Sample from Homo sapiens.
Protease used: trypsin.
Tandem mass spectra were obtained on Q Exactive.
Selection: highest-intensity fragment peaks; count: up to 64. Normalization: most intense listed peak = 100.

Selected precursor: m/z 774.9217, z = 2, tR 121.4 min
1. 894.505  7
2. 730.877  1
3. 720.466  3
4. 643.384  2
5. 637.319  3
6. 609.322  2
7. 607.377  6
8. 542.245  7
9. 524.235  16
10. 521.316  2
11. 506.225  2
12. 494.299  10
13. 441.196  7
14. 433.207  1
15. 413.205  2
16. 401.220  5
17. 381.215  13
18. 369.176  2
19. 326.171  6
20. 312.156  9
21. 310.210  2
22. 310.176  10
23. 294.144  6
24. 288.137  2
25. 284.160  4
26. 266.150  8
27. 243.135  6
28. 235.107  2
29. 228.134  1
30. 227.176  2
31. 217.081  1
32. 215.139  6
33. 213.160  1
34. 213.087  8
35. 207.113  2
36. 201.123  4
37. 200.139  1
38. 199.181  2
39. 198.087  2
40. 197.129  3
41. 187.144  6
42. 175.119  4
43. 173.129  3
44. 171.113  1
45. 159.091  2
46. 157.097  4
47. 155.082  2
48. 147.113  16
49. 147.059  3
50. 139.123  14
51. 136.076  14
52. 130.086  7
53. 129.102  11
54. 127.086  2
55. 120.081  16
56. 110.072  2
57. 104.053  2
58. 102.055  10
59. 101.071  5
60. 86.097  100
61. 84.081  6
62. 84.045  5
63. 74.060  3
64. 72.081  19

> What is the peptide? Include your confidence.
[Gln->pyro-Glu]-QSLETIC[Propionamide]LLLAYK - 99%

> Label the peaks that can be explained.
ion	m/z
imm T	74.06
a1	84.05
imm K-NH3	84.08
imm L/I	86.10
imm Q	101.07
imm E	102.06
y1-H2O	129.10
y1-NH3	130.09
imm Y	136.08
y1	147.11
SL-CO internal	173.13
TI-CO internal	187.14
TI-H2O internal	197.13
LL-CO internal	199.18
SL internal	201.12
AY-CO internal	207.11
TI internal	215.14
LL internal	227.18
AY internal	235.11
LE internal	243.14
a3	284.16
IC[Propionamide] internal	288.14
b3-H2O	294.14
y2	310.18
b3	312.16
y3	381.22
IC[Propionamide]L internal	401.22
a4	413.21
b4	441.20
y4	494.30
b5-H2O	524.24
b5	542.25
y5	607.38
b6-H2O	637.32
y6	720.47
y7	894.51

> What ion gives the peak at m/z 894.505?
The signal at m/z 894.505 corresponds to y7, namely the last 7 residues (CLLLAYK), charge 1+.

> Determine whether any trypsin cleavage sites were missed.
There are none.

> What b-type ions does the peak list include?
b3, b4 and b5.

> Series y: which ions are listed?
y1, y2, y3, y4, y5, y6 and y7.